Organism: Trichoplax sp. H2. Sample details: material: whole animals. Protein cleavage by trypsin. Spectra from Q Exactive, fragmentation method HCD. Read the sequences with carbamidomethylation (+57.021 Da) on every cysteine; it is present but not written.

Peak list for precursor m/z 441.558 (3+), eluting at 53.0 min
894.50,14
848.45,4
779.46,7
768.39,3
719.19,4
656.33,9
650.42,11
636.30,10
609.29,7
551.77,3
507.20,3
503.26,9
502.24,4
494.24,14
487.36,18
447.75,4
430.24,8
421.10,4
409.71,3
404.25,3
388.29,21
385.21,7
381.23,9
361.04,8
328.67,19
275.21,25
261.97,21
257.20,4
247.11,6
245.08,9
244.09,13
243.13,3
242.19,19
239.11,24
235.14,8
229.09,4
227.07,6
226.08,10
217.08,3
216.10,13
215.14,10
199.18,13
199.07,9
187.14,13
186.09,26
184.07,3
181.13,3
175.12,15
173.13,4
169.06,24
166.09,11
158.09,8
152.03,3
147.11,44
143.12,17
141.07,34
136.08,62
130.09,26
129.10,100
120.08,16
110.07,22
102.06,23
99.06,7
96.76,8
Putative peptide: ANNEDEYVIKK - confident, 99%
Monoisotopic mass: 1321.6514 Da
Matched intensity: 50%
Cleavages seen: 8 of 10
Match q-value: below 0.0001
Order not fixed by the main ion series: A1-N2, N3-E4
Ions assigned: y1-H2O (129.10), imm(Y) (136.08), y1 (147.11), y1-NH3 (130.09), b2 (186.09), y2 (275.21), b2-NH3 (169.06), imm(E) (102.06), y3 (388.29), y4 (487.36), y7 (894.50), y5 (650.42), y8-H2O(2+) (503.26), y6-H2O(2+) (381.23), a2 (158.09), y6 (779.46), y7(2+) (447.75), y2-H2O (257.20)